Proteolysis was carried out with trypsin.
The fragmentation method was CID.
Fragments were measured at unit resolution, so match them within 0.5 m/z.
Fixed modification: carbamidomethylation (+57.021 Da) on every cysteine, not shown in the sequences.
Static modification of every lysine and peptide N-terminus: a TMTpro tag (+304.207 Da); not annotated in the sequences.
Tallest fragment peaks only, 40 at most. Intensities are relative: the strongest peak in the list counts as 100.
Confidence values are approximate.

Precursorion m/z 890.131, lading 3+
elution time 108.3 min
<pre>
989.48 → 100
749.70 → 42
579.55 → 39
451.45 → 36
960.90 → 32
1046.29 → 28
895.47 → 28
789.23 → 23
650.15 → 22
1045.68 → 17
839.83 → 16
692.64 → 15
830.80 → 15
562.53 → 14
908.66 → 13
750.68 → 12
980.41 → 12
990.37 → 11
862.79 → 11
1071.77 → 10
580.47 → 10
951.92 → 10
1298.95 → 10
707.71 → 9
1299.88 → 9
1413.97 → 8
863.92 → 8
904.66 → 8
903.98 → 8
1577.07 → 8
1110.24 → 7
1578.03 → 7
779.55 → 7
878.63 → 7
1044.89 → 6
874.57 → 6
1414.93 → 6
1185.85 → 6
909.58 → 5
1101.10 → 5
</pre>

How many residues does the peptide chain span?
18 residues in total.

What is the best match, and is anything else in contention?
GSCGLEYNLDYTELGLQK
Posterior probability: 99%
Next best: none

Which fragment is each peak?
451.45: y1 | 562.53: y2-NH3 | 579.55: y2 | 580.47: y2 iso1 | 650.15: b9(2+) | 692.64: y3 | 707.71: b10(2+) | 749.70: y4 | 750.68: y4 iso1 | 779.55: b5 | 789.23: b11(2+) | 830.80: b12-H2O(2+) | 839.83: b12(2+) | 862.79: y5 | 903.98: b13(2+) | 908.66: b6 | 909.58: b6 iso1 | 951.92: b14-H2O(2+) | 960.90: b14(2+) | 980.41: b15-H2O(2+) | 1045.68: b16(2+) | 1071.77: b7 | 1185.85: b8 | 1298.95: b9 | 1299.88: b9 iso1 | 1413.97: b10 | 1414.93: b10 iso1 | 1577.07: b11 | 1578.03: b11 iso1

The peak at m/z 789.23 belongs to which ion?
That's b11(2+) at m/z 789.23, in other words the first 11 residues (GSCGLEYNLDY), charge 2+.

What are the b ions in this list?
b5, b6, b7, b8, b9, b10, b11, b12, b13, b14 and b16.

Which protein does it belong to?
Store-operated calcium entry-associated regulatory factor (SARAF, Q96BY9), residues 128 to 145.